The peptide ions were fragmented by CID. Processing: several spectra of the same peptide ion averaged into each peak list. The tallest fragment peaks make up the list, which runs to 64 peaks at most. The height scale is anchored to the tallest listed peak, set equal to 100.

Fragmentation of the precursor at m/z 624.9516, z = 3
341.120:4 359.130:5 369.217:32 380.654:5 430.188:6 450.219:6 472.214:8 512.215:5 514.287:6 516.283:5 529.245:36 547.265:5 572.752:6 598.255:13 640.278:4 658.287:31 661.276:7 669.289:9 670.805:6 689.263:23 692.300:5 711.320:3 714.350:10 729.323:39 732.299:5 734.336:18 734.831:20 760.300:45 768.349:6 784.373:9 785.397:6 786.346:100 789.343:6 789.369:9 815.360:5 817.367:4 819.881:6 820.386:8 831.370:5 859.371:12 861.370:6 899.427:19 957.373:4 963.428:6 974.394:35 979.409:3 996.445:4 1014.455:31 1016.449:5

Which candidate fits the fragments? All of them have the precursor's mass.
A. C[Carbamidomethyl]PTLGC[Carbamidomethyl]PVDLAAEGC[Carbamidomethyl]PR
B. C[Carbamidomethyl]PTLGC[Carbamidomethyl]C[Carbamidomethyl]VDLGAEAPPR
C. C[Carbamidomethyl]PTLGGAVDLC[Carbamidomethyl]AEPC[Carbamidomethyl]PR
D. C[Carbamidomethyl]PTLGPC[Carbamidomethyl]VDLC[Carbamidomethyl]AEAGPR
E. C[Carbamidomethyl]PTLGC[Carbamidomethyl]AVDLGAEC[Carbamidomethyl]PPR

E.

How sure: 0.99
What each peak is: y7 786.346, b7 760.300, y6 729.323, b9 974.394, y3 369.217, y9 1014.455, y5 658.287, b6 689.263, y8 899.427, b8 859.371, b4 472.214, a6 661.276, y8²⁺ 450.219, b3 359.130, y4-NH3 512.215, y13-H2O²⁺ 692.300, a7 732.299, a8 831.370, b3-H2O 341.120, y5-H2O 640.278, y9-H2O 996.445, y6-H2O 711.320